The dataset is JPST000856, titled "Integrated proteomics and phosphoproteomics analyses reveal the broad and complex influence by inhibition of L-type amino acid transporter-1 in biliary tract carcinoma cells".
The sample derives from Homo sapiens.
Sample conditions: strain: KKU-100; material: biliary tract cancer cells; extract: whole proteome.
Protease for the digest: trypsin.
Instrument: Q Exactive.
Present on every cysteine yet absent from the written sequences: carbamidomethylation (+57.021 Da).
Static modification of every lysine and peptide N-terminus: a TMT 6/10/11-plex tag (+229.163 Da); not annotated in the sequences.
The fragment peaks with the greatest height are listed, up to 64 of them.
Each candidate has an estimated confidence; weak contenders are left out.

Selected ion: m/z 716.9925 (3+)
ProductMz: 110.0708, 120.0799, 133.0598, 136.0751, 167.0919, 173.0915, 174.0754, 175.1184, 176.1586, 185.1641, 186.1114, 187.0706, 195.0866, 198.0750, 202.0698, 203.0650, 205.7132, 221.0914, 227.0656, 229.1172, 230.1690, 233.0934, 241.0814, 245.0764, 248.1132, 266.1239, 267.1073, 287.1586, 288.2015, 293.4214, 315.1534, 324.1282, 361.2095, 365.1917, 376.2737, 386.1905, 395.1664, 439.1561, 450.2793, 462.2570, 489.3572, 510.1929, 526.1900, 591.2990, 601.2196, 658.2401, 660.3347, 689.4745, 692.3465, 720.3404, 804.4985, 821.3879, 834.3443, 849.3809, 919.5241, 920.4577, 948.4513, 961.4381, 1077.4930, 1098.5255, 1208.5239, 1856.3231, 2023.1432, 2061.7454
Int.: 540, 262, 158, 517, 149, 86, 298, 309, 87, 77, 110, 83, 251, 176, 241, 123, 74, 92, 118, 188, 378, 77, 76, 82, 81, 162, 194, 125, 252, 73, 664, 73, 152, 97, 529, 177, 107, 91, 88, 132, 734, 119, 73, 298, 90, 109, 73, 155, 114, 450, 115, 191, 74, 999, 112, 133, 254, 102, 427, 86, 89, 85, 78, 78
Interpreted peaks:
y1	133.06
y5	601.22
y6	658.24
b1	361.21
b2	462.26
b3	591.30
b4	720.34
b5	849.38
b6	948.45
b7	1077.49
b8	1208.52
y2-NH3	203.07
a4	692.35
a5	821.39
a6	920.46
internal AGH	266.12
internal GHE	324.13
internal VAGH	365.19
internal AGHE	395.17
internal GHED	439.16
H immonium	110.07
whole tag	230.17
Best candidate: MTEEEVEMLVAGHEDSN
Estimated confidence: 0.99
Alternative assignments: n/a
PTMs: only the fixed ones
Precursor mass error: +0.1 ppm
Source protein: Myosin light polypeptide 6 (MYL6, P60660)
Neutral mass: 2147.956 Da
Specificity: one end was not made by the enzyme
Residues whose order the peaks leave open: L9-A11, H13-S16